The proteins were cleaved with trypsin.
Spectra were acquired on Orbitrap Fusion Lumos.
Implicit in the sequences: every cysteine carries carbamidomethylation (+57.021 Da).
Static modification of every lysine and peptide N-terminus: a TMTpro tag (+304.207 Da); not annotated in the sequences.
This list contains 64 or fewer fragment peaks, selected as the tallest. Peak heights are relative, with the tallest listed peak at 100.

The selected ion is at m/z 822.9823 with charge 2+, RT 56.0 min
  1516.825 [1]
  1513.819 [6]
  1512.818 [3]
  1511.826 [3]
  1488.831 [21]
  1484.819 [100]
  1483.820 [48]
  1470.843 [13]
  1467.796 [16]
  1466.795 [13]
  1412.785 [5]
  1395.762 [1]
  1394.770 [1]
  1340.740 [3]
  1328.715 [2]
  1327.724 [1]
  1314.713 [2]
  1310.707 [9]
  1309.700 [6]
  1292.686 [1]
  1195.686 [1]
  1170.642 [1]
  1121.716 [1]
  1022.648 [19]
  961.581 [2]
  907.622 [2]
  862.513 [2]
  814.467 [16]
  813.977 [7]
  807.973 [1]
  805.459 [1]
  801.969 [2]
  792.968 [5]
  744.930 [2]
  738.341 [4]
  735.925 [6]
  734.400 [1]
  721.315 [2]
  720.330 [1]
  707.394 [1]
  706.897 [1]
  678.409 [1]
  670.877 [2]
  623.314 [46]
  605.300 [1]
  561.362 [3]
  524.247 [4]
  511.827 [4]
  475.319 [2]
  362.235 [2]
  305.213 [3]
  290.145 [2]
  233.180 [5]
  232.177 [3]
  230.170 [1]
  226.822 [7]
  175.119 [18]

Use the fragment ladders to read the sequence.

A neutral mass of 1643.950 Da follows from the precursor at m/z 822.9823 with charge 2+.

y series, C-terminal end first, starting from the mass of water plus a proton (19.018):
y1 175.119: +156.101 = R
y2 290.145: +115.026 = D
y4 524.247: +234.102 = tentatively A + Y, or F + S, or H + P, order unknown
y5 623.314: +99.067 = V
y6 738.341: +115.027 = D
y7 1170.642: +432.301 = K(+304.21)
Difference between MH+ and the last y ion: 474.32 = tentatively A + V, or G + L/I, after taking off the terminal +304.21, order unknown

b ions read from the N-terminal end; the starting point is a proton (1.007):
b1 362.235: +361.228 = G with the terminal +304.21
b2 475.319: +113.084 = L/I
b3 907.622: +432.303 = K(+304.21)
b4 1022.648: +115.026 = D
b5 1121.716: +99.068 = V
b(n) 1470.843: +349.127 = tentatively W + Y, order unknown
The last b ion falls 156.10 short of MH+ minus water, which corresponds to R

These singly charged ions give only part of the sequence: GLKDV{234.102}DR. Any L could be I.

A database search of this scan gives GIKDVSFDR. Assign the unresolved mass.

- SF: calculated 234.100, observed 234.102
The whole peptide comes to 1643.949 Da, against 1643.950 measured.

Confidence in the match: high, 99%
Fragment assignments:
175.119 → y1
290.145 → y2
305.213 → cleaved tag
362.235 → b1
475.319 → b2
511.827 → b4(2+)
524.247 → y4
561.362 → b5(2+)
605.300 → y5-H2O
623.314 → y5
678.409 → b7(2+)
720.330 → y6-H2O
721.315 → y6-NH3
735.925 → b8(2+)
738.341 → y6
813.977 → precursor-H2O(2+)
814.467 → precursor-NH3(2+)
907.622 → b3
1022.648 → b4
1121.716 → b5
1170.642 → y7
1470.843 → b8